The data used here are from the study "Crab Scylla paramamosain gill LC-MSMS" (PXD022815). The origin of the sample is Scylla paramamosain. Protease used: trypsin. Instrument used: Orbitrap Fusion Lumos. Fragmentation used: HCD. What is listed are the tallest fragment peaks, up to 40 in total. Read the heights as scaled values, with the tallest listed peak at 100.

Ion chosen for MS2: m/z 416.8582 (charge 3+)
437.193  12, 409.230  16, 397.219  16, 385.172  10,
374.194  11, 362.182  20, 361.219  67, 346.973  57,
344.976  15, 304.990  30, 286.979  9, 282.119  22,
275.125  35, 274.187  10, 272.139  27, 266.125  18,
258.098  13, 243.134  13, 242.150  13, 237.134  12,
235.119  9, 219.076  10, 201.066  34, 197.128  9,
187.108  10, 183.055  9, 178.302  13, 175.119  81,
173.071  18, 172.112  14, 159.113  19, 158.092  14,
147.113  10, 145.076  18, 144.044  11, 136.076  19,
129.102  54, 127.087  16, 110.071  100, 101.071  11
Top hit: SGHYDDGGVSVR
Conf.: tentative
Measured neutral mass: 1247.553 Da
Peak identities:
110.071: immonium H
175.119: y1
361.219: y3
282.119: b3
136.076: immonium Y
158.092: y1-NH3
274.187: y2